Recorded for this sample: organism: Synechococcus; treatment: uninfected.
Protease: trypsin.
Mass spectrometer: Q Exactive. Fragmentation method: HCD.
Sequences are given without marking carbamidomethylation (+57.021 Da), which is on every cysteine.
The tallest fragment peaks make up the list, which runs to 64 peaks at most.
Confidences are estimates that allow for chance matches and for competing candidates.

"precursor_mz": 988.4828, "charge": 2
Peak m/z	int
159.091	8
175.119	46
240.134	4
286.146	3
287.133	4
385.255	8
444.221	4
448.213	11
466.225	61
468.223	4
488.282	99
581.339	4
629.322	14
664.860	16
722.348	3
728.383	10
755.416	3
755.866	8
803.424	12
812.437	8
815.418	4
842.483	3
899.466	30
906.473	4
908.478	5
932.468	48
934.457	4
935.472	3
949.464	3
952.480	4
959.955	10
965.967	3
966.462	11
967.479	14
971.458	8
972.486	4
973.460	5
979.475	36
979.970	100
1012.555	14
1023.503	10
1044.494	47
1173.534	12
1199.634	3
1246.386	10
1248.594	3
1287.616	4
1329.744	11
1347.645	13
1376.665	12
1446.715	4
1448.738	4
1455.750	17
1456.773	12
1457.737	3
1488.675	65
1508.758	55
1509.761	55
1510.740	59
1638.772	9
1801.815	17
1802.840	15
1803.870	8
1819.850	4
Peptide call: RELTEVSNDEISDAIER
Confidence: firm
Calculated mass: 1974.9494 Da; Precursor mass error: +0.8 ppm; Intensity explained: 50%; Bonds covered: 9 of 16; Observed mass: 1974.951 Da; Stretches of unproven order: L3-E5, N8-D9, I11-D13, A14-E16
Labelled peaks: [(175.119, "y1"), (286.146, "b2"), (287.133, "y2-NH3"), (488.282, "y4"), (629.322, "b5"), (728.383, "b6"), (803.424, "y7"), (815.418, "b7"), (932.468, "y8"), (979.475, "precursor-H2O^2"), (979.970, "precursor-NH3^2"), (1044.494, "b9"), (1173.534, "b10"), (1347.645, "y12"), (1488.675, "b13"), (1801.815, "b16"), (1802.840, "y16-NH3"), (1819.850, "y16")]